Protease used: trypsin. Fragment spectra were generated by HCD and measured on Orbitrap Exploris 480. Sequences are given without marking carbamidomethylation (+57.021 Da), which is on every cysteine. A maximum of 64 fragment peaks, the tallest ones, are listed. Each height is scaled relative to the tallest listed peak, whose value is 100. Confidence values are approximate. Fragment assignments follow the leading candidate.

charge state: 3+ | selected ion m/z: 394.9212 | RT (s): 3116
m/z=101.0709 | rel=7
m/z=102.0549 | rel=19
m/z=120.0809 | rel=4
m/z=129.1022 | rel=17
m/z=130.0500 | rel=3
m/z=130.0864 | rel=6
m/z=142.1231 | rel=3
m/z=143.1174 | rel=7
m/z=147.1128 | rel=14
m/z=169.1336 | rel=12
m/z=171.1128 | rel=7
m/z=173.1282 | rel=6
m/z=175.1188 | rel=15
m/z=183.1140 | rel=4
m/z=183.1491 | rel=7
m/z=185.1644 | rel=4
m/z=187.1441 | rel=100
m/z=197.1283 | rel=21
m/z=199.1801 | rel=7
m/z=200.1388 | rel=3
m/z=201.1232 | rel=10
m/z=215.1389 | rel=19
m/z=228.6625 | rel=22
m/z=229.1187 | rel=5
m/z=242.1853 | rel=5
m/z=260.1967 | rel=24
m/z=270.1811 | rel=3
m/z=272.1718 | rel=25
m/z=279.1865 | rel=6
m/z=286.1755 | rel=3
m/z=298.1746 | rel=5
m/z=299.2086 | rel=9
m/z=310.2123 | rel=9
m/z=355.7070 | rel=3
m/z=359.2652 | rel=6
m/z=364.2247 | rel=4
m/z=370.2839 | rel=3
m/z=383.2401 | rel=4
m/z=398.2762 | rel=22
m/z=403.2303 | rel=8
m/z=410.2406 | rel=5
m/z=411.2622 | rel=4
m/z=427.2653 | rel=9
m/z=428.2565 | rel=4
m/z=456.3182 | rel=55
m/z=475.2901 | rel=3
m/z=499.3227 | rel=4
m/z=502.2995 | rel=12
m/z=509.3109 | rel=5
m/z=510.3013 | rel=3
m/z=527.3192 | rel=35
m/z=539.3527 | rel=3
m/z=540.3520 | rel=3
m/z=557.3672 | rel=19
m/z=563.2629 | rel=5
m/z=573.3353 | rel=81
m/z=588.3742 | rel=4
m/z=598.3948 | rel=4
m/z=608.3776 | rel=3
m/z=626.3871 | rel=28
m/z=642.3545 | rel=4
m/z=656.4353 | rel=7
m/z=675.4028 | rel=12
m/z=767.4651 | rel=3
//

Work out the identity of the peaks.
y_1 +K at 147.1128 | y_2 +L at 260.1967 | y_3 +V at 359.2652 | y_4 +P at 456.3182 | y_4++ at 228.6625 | y_5 +T at 557.3672 | y_5++ at 279.1865 | y_6 +V at 656.4353 | b_2 +KA at 200.1388 | b_3 +V at 299.2086 | b_4 +V at 398.2762 | b_5 +E at 527.3192 | b_6 +V at 626.3871 | b_7++ +T at 364.2247 | y_1-H2O at 129.1022 | y_1-NH3 at 130.0864 | y_2-H2O at 242.1853 | y_5-H2O at 539.3527 | y_5-H2O++ at 270.1811 | y_7-H2O at 767.4651 | b_2-NH3 at 183.1140 | b_5-H2O at 509.3109 | b_6-H2O at 608.3776 | b_7-NH3++ at 355.7070 | a_4 at 370.2839 | a_5 at 499.3227 | a_6 at 598.3948 | int VTP at 298.1746 | int PVL at 310.2123 | int TPVL at 411.2622 | imm. E at 102.0549

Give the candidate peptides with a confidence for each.
KAVVEVTPVLK
Confidence: very strong
Probable co-eluting peptide: TIAVLDR, charge 2, m/z 394.24; its peaks: y_1 at 175.1188 | b_2 at 215.1389 | b_3 at 286.1755 | y_3 at 403.2303 | y_4 at 502.2995 | y_5 at 573.3353